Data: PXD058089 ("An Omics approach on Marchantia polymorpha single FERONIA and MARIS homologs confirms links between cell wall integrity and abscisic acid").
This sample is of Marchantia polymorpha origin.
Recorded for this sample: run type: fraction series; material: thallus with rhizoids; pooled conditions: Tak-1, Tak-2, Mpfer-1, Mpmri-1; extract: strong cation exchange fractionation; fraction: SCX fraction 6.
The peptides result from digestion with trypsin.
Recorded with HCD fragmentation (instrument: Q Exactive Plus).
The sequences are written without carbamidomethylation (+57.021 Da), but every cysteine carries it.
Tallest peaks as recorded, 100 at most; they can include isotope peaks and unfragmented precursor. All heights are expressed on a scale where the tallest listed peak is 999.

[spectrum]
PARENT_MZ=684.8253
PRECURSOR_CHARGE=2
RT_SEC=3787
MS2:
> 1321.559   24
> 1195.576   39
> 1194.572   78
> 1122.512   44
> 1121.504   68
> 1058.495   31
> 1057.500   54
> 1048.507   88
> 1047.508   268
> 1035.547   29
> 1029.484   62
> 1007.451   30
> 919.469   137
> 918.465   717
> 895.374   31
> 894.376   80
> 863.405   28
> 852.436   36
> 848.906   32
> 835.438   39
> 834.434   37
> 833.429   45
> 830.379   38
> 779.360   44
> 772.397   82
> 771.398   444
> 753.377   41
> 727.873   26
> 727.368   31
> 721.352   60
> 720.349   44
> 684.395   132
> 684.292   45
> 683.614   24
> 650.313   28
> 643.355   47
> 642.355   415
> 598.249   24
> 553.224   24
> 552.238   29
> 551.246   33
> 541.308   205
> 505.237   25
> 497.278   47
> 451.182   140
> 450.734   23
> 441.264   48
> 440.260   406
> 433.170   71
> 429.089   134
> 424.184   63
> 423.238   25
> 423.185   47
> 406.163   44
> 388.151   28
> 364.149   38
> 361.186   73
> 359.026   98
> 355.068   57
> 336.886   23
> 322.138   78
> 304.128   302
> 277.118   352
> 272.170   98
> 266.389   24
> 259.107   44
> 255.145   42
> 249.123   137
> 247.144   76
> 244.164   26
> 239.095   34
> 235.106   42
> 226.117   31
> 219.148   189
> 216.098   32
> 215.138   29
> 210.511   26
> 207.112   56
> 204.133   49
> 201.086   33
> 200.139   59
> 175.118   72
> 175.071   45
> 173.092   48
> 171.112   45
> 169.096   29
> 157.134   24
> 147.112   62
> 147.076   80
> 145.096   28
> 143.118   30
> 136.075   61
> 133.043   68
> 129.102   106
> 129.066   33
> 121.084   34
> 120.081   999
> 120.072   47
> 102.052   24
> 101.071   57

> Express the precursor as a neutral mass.
That works out to 1367.636 Da: (m/z − 1.00728) × 2.

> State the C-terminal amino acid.
Arginine, i.e. R.

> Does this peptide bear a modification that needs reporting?
Negative.

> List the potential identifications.
1. SSFEFETTPAPR - 0.99

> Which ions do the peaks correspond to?
ion	m/z
immonium F	120.08
y8	918.47
y7	771.40
y6	642.36
y4	440.26
internal FE	277.12
b3-H2O	304.13
y9	1047.51
y5	541.31
b4	451.18
internal FE-CO	249.12
y8+i	919.47
y2	272.17
y9+i	1048.51
y7+i	772.40
a2	147.08
b3	322.14
y10	1194.57
y1	175.12
b4-H2O	433.17
internal FEF	424.18
internal SF-CO	207.11
y4+i	441.26
y6+i	643.36
a4	423.19
b2	175.07
internal FE-H2O	259.11
internal SF	235.11
y2-NH3	255.15
y10+i	1195.58
internal SFE	364.15
immonium F+i	121.08
internal PA	169.10
y4-NH3	423.24
b5	598.25
internal FEFE	553.22
y8-H2O(2+)	450.73

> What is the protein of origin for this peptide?
RNA helicase (AXG93_1175s1280, A0A176VME4), residues 17 to 28; number of other genes with the same peptide: 1.

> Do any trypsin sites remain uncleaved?
No missed cleavages.

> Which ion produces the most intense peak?
m/z: 120.081 | Ion: immonium F | Description: the immonium ion of phenylalanine